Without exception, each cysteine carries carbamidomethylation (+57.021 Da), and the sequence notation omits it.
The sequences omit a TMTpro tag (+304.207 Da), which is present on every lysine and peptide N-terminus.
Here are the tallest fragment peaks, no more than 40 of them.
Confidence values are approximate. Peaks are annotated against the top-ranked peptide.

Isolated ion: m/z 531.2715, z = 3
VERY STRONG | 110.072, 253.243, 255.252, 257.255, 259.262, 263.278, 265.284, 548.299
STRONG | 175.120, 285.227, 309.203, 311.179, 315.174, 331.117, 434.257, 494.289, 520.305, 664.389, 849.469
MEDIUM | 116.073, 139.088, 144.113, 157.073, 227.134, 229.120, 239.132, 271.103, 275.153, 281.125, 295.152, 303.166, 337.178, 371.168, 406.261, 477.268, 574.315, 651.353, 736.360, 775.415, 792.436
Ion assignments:
| m/z | ion |
|---|---|
| 175.120 | y1 +R |
| 434.257 | b1 +E |
| 548.299 | b2 +N |
| 736.360 | b4 +MG |
| 295.152 | y2-NH3 |
| 664.389 | y6-CH4SO |
| 849.469 | y8-CH4SO |
| 406.261 | a1 |
| 520.305 | a2 |
| 651.353 | a3 |
| 110.072 | H immonium |
Top candidate: ENMGQGIM(+15.99)VHR (confidence 85%)
PTMs: oxidation on M8 | Cleavages seen: 4 of 10 | Precursor neutral mass: 1590.793 Da | Order not fixed by the main ion series: M3-G4, Q5-H10

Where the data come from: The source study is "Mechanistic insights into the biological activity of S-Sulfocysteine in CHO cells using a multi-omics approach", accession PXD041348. organism=Cricetulus griseus. Experimental condition: run type: fraction series; strain: CHO-K1 GS; material: cells; extract: tryptic peptides, high pH reversed-phase fraction; fraction: fraction 2. Digestion: trypsin. Instrument | timsTOF Pro.